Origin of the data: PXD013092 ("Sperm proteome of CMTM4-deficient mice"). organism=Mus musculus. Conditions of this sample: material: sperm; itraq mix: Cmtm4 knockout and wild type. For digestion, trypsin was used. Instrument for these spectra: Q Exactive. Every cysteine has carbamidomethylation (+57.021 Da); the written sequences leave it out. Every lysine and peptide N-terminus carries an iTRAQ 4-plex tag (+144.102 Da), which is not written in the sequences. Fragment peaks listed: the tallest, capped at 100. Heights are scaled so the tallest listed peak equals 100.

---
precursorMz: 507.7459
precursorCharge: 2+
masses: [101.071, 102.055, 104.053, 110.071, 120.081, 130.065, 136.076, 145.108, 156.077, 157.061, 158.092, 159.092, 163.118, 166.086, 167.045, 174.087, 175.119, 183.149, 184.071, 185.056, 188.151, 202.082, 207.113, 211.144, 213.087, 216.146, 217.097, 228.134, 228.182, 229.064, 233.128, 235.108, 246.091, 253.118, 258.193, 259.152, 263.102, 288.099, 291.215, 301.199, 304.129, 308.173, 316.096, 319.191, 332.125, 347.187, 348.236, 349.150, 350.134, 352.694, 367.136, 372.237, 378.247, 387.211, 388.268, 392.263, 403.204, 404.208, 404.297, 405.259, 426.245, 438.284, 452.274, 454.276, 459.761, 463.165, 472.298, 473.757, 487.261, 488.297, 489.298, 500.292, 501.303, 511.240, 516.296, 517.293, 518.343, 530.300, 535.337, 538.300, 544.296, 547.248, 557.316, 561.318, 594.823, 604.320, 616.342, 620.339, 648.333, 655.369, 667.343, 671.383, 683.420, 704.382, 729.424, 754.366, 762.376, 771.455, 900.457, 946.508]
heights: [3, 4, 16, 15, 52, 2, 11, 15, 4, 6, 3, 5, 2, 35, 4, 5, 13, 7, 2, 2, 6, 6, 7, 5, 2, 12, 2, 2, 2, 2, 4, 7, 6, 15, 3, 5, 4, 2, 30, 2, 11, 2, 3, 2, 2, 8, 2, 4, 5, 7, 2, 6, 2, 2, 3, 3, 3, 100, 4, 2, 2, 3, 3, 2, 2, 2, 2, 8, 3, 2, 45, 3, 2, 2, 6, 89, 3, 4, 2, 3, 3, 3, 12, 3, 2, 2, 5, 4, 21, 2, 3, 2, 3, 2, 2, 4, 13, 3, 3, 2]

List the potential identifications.
AMGIMNSF (near certain)

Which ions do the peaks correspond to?
imm. M	104.05
imm. F	120.08
whole tag	145.11
y1	166.09
int. NS-CO	174.09
int. NS-H2O	184.07
a1	188.15
int. NS	202.08
b1	216.15
y2-H2O	235.11
int. MN	246.09
y2	253.12
a2	319.19
b2	347.19
y3-H2O	349.15
y3-NH3	350.13
b3	404.21
a4	489.30
b4	517.29
a5	620.34
b5	648.33
b6	762.38